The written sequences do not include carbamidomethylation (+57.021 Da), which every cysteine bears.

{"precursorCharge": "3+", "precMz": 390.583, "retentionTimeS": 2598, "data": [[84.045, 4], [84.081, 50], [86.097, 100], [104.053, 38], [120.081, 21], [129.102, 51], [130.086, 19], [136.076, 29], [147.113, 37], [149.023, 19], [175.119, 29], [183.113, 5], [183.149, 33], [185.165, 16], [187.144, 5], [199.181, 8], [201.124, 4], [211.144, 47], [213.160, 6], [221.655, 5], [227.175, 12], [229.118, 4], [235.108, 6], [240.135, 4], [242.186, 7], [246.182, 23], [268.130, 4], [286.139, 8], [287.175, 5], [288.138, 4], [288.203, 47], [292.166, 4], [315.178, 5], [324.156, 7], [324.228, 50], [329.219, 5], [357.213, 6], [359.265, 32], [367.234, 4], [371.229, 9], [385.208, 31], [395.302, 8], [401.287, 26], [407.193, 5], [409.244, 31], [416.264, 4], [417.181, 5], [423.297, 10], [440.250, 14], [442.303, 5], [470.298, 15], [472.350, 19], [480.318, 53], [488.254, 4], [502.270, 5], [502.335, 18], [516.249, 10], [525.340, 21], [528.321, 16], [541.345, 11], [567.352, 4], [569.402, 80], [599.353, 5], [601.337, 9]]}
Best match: IKEVMPILVK, near certain, 99%
Formula: C55H100N12O13S
Explained intensity: 49%
Precursor neutral mass: 1168.727 Da
Stretches of unproven order: I1-K2
What each peak is: 147.113 y1, 246.182 y2, 359.265 y3, 472.350 y4, 569.402 y5, 242.186 b2, 371.229 b3, 470.298 b4, 601.337 b5, 129.102 y1-H2O, 130.086 y1-NH3, 292.166 b5-H2O²⁺, 442.303 a4, 324.228 internal PIL, 357.213 internal KEV, 423.297 internal PILV, 488.254 internal KEVM, 84.045 Imm-E-H2O, 84.081 Imm-K-NH3, 86.097 Imm-L/I, 104.053 Imm-M

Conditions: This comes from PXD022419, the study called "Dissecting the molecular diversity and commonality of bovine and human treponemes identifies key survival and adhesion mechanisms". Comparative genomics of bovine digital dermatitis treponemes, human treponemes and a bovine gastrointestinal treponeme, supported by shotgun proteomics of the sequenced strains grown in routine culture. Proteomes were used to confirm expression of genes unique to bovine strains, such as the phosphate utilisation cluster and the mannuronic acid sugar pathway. Conditions of this sample: organism: Treponema phagedenis; material: cell pellet. Proteolysis was carried out with trypsin. Tandem mass spectra were obtained on Q Exactive.